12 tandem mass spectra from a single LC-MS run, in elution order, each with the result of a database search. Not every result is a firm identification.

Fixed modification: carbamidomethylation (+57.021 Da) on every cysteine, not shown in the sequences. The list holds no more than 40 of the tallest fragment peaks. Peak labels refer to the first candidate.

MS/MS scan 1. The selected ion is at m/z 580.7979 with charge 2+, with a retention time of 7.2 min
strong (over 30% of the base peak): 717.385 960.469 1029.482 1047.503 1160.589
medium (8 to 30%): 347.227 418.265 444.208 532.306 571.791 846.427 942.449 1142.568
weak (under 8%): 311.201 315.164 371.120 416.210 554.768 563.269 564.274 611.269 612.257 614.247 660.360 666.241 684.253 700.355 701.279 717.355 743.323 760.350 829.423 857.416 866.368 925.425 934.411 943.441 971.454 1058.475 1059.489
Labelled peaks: -
Best hit: not identified

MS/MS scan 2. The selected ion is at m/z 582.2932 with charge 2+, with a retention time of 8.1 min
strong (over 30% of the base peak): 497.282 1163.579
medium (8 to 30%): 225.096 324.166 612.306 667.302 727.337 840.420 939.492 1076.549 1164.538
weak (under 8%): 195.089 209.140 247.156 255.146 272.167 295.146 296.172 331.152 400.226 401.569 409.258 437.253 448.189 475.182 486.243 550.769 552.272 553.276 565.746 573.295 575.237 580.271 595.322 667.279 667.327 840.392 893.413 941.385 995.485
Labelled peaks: -
Best hit: no reliable match

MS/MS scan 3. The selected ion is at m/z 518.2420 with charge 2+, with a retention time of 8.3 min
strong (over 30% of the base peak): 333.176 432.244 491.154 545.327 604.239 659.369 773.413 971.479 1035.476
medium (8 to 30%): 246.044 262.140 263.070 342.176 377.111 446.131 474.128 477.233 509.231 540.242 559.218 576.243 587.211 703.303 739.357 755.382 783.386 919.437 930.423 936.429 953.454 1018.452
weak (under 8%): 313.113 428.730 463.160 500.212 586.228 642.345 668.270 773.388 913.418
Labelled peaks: -
Best hit: unassigned

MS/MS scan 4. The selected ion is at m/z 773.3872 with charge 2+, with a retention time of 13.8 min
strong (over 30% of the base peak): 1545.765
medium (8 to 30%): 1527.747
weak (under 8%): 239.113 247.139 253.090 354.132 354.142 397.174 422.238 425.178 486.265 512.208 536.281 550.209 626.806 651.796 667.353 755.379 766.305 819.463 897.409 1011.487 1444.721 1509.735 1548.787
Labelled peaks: -
Best hit: not identified

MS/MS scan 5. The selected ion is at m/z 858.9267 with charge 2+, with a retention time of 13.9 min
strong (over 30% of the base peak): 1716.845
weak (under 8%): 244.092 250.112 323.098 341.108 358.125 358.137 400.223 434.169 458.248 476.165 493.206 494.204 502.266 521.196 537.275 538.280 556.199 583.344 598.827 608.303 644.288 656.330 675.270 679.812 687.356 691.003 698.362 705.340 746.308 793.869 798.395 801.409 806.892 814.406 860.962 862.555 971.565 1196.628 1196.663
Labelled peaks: -
Best hit: unidentified

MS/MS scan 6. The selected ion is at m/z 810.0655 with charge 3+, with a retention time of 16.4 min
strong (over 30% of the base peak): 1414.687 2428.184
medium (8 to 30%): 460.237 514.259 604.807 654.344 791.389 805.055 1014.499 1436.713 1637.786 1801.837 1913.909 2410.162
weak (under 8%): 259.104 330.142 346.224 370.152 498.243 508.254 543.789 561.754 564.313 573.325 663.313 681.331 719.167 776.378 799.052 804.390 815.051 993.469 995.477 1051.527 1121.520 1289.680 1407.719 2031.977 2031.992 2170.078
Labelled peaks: -
Best hit: not identified

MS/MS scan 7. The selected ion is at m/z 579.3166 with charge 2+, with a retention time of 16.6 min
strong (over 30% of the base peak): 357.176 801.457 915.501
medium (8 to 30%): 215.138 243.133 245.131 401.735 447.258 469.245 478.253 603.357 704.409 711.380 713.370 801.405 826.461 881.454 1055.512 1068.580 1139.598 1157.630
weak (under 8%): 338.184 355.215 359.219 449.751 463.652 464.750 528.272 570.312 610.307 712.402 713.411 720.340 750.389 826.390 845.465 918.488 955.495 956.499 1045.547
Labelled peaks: -
Best hit: none found

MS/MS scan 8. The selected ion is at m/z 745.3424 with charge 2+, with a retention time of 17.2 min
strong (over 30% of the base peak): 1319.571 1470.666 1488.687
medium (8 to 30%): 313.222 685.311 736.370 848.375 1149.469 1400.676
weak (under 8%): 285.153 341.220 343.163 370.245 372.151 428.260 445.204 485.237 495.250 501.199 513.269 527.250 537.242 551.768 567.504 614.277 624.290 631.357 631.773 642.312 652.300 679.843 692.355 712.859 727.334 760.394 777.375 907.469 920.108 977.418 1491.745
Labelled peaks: -
Best hit: no confident match

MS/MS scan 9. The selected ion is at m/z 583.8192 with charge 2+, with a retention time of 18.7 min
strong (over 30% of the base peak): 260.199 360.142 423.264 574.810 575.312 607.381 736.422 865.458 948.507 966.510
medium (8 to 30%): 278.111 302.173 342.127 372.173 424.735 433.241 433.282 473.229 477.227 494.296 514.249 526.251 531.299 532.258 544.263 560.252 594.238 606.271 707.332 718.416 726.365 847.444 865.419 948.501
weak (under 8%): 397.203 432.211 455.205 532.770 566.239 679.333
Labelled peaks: -
Best hit: no peptide assigned

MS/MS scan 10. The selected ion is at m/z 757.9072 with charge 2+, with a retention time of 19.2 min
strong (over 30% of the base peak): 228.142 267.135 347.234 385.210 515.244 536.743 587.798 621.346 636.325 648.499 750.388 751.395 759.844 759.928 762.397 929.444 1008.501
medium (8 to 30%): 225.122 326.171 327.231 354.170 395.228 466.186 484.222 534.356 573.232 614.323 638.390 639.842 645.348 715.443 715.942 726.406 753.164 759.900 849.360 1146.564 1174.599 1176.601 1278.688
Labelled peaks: -
Best hit: no confident match

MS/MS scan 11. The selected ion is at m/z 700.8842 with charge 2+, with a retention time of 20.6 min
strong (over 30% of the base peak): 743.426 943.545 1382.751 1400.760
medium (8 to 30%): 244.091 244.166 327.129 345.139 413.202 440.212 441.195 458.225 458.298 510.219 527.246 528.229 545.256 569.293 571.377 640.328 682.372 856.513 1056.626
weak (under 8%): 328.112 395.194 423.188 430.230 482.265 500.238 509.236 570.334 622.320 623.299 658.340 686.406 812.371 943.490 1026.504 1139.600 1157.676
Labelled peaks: 244.166 y2 +PK; 458.298 y4 +TL; 1056.626 y9; 345.139 b3 +ESQ; 943.490 b8; 327.129 b3-H2O; 328.112 b3-NH3; 1026.504 b9-H2O; 1139.600 b10-H2O
Best hit: ESQKKDINTLPK
Match confidence: 0.50

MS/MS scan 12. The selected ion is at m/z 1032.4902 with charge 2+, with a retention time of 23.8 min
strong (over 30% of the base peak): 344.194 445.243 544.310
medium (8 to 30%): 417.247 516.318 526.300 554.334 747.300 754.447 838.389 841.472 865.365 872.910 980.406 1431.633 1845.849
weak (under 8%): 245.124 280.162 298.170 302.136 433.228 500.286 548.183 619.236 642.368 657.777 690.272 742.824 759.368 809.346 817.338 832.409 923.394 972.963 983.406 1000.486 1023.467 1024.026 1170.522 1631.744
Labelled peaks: -
Best hit: unidentified

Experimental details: Sample source (organism): Saccharomyces cerevisiae. The sample: strain: BY4741; material: isolated vacuoles; genotype: wild type; time: stationary phase. The digesting enzyme was trypsin. Tandem mass spectra were obtained on timsTOF Pro.